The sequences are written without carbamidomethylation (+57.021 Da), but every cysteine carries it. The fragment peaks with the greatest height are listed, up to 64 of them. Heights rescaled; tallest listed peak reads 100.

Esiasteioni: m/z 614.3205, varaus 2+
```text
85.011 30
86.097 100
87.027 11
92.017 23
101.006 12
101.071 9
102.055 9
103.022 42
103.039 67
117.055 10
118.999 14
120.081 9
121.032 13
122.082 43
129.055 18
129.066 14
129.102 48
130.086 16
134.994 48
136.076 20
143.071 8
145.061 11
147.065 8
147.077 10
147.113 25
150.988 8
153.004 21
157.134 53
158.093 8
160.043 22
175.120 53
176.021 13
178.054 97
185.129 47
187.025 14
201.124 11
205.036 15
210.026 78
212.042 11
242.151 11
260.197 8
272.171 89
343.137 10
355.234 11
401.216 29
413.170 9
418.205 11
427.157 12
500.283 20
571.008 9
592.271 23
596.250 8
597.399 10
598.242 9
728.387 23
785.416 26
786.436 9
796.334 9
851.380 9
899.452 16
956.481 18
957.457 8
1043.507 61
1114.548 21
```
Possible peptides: {"IASGNGDLVEPR": "99%"}
Modified residues: none | Formula: C51H86N16O19 | Explained intensity: 38% | Bond coverage: 9 of 11 | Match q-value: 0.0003 | Protein: Phospholipid:diacylglycerol acyltransferase (LRO1, P40345) | Location: 634-645 | Order not shown by the fragments: S3-G4, D7-L8
Identified fragments:
| m/z | ion |
|---|---|
| 175.120 | y1+ |
| 272.171 | y2+ |
| 401.216 | y3+ |
| 500.283 | y4+ |
| 728.387 | y6+ |
| 785.416 | y7+ |
| 899.452 | y8+ |
| 1043.507 | y10+ |
| 1114.548 | y11+ |
| 185.129 | b2+ |
| 956.481 | b10+ |
| 158.093 | y1-NH3+ |
| 598.242 | b7-NH3+ |
| 157.134 | a2+ |
| 86.097 | immonium L/I |
| 102.055 | immonium E |

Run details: The study covers Chlamydomonas reinhardtii and Saccharomyces cerevisiae. enzyme=trypsin. The mass spectrometer used for acquisition was Q Exactive HF. These are deconvoluted peaks, so an ion of higher charge, the precursor included, can appear at its 1+ m/z.